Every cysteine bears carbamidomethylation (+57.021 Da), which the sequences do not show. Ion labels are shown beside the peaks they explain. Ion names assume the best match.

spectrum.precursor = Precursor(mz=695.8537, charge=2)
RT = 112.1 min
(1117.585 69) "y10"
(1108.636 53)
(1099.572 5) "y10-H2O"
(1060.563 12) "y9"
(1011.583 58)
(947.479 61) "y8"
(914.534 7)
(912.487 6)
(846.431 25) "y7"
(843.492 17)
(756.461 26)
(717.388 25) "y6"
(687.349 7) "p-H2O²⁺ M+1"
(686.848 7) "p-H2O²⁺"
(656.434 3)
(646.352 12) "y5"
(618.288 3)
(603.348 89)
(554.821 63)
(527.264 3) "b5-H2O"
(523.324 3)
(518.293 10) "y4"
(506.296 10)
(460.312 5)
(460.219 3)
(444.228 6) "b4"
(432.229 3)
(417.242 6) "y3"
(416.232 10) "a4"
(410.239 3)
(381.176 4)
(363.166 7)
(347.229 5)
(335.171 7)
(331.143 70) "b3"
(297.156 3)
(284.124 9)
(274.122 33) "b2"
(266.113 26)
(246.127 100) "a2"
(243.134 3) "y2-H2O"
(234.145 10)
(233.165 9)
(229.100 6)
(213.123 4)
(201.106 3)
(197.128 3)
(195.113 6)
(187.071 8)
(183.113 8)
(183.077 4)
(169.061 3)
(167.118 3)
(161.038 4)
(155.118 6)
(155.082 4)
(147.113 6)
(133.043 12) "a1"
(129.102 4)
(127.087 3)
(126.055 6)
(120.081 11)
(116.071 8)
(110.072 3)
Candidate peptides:
1) CLGLTEAQTREL 99%
Mods: only the fixed ones
Molecular formula: C57H99N17O21S
Monoisotopic mass: 1389.6922 Da
Error: +0.5 ppm
Cleavages seen: 8 of 11
Protein match: Carbamoyl-phosphate synthase [ammonia], mitochondrial (CPS1, P31327)
Location: 920-931
Protein's organism: Homo sapiens
Stretches of unproven order: C1-L2, R10-L12

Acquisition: Sample source (organism): Homo sapiens. Spectra were acquired by HCD fragmentation.